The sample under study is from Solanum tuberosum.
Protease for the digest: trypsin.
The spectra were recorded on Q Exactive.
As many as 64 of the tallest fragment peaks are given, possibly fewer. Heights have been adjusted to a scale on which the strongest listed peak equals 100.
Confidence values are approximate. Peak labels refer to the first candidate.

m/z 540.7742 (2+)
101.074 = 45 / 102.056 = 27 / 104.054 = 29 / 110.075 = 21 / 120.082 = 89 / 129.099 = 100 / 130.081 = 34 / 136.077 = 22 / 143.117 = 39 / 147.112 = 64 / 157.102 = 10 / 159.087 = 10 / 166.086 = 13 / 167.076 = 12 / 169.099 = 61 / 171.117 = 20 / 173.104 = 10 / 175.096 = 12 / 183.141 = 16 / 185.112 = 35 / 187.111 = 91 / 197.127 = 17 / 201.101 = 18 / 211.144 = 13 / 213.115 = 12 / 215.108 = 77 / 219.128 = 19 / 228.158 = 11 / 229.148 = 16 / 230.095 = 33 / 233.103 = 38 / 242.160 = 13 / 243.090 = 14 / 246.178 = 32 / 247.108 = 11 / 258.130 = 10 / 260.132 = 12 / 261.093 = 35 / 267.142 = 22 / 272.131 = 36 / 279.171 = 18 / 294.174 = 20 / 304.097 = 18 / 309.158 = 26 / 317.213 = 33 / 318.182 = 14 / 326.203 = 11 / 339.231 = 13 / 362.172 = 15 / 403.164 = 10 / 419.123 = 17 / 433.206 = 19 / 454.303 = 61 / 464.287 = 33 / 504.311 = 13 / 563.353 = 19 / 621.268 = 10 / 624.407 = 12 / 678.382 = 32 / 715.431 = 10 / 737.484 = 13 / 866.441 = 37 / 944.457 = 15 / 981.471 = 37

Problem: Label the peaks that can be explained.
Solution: y1+ (147.112); y2+ (246.178); y3+ (317.213); y4+ (464.287); y5+ (563.353); y6+ (678.382); y8+ (866.441); y9+ (981.471); b4+ (403.164); a2+ (187.111); int(DGM) (304.097); int(VFA) (318.182); int(DVF) (362.172); int(DGMD) (419.123); int(DVFA) (433.206); immonium M (104.054); immonium F (120.082)

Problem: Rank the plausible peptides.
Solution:
#1 VDGMDVFAVK - near certain, 99%

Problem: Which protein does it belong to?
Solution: Pyruvate dehydrogenase E1 component subunit alpha, mitochondrial (P52903), residues 256 to 265; it is shared, with other genes numbering 1.

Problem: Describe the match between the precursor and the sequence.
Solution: With a calculated m/z of 540.7733, the error comes to +1.6 ppm.

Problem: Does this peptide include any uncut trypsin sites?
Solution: No.

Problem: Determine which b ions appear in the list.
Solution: b4.